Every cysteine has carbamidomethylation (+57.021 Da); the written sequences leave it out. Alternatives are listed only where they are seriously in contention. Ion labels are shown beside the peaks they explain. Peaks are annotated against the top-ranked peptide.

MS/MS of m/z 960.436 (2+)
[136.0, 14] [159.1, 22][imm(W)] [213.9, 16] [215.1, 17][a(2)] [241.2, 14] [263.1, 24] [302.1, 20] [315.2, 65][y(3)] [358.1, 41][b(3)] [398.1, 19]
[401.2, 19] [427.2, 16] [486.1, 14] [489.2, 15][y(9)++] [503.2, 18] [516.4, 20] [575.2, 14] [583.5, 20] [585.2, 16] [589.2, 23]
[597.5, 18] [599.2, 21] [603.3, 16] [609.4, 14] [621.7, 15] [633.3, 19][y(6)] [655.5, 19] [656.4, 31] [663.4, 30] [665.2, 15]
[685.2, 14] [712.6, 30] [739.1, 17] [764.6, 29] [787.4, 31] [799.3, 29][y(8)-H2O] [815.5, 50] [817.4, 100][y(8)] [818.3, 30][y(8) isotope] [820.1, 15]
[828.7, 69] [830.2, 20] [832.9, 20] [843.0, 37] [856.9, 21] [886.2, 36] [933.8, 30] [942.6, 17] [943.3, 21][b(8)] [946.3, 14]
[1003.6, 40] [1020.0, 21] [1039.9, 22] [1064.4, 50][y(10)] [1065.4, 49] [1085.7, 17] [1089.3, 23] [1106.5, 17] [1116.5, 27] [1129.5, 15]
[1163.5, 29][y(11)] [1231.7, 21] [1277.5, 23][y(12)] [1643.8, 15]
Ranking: {"LEDWVNVSCPSCGTPAK": 0.99}
Theoretical neutral mass: 1918.8553 Da
Bonds covered: 8 of 16
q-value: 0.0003
Protein match: Leucine--tRNA ligase (leuS, Q114V5)
Residues: 474-490
Species: Trichodesmium erythraeum
Precursor neutral mass: 1918.857 Da

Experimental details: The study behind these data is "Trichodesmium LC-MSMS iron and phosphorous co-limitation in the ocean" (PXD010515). The sample material stems from Trichodesmium erythraeum IMS101. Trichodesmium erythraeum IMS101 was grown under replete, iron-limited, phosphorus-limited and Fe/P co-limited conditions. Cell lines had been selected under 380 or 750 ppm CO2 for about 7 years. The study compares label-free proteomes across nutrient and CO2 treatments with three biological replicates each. Recorded for this sample: strain: IMS101. Proteins were proteolysed with trypsin. The instrument in this experiment was Orbitrap Fusion. Fragment m/z values are accurate only to about 0.5.